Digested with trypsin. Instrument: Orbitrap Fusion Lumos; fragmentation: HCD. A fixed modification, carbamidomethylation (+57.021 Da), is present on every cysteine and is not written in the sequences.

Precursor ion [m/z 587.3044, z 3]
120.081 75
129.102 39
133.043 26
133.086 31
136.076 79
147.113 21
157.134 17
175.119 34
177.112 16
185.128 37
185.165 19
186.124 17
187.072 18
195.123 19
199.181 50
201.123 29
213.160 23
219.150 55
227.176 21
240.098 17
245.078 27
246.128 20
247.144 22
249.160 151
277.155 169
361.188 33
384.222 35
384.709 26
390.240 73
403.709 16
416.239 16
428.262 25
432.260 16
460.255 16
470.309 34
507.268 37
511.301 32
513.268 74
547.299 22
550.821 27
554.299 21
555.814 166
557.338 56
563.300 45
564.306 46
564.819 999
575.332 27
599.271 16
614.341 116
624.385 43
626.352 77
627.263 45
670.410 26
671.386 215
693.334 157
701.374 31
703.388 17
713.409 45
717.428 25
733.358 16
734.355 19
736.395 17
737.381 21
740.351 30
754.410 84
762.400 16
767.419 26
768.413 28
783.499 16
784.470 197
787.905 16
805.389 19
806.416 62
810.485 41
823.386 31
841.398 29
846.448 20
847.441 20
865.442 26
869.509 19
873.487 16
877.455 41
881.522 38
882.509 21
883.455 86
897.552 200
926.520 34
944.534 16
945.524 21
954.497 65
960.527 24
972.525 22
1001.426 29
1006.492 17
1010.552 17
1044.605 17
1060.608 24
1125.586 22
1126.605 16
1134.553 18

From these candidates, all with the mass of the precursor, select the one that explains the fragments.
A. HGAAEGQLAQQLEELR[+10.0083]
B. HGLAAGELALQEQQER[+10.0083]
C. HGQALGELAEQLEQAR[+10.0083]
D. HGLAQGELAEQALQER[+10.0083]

HGQALGELAEQLEQAR[+10.0083] (C). Matched b and y fragment ions: 1 for A, 2 for B, 14 for C and 12 for D.

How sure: 0.99
Fragment ions: 185.128 y1+, 384.222 y3+, 513.268 y4+, 626.352 y5+, 754.410 y6+, 883.455 y7+, 954.497 y8+, 507.268 b5+, 693.334 b7+, 806.416 b8+, 403.709 b8++, 877.455 b9+, 1006.492 b10+, 1134.553 b11+, 736.395 y6-H2O+, 737.381 y6-NH3+, 865.442 y7-H2O+